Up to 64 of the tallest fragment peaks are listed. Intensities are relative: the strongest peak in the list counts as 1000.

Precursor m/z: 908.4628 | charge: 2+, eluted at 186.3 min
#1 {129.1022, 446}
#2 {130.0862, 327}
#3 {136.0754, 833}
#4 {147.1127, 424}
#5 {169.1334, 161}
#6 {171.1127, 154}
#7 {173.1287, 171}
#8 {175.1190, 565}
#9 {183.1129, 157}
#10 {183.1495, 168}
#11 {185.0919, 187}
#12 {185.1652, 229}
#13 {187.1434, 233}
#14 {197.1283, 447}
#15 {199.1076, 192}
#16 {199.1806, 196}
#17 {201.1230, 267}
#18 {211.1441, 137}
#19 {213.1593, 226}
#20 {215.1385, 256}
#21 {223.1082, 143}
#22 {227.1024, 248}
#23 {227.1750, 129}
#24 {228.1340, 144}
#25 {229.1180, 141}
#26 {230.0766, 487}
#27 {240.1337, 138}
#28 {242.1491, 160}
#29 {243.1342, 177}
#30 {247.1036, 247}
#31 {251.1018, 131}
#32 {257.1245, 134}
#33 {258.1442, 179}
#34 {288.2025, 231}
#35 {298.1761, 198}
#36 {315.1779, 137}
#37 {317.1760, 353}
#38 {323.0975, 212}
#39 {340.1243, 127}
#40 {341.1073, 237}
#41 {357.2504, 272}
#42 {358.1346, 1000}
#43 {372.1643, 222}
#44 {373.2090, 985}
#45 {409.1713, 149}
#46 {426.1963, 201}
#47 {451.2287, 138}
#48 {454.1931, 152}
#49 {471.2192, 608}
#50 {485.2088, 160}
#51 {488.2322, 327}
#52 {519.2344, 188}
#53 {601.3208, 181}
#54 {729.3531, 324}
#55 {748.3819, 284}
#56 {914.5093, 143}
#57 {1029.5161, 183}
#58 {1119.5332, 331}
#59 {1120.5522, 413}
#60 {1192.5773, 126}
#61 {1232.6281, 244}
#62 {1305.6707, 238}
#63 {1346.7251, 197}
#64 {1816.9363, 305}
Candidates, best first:
1. DNQILIGWQFIDPEK, probability 99%
Mods: none
Molecular formula: C84H126N20O25
Mass error: -5.1 ppm
Intensity explained: 39%
Backbone bonds with an ion: 10 of 14
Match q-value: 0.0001
Observed mass: 1814.911 Da
Annotated peaks: y1 at 147.1127; y3 at 373.2090; y4 at 488.2322; y5 at 601.3208; y6 at 748.3819; y9 at 1119.5332; y10 at 1232.6281; b2 at 230.0766; b3 at 358.1346; b4 at 471.2192; y1-H2O at 129.1022; y1-NH3 at 130.0862; y2-H2O at 258.1442; b3-H2O at 340.1243; b3-NH3 at 341.1073; b4-NH3 at 454.1931; GWQ internal at 372.1643; GWQF internal at 519.2344

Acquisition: Source organism: Schistosoma mansoni. Sample details: material: male head; time: adult, 45 days after mouse infection; sex: male. The digesting enzyme was trypsin.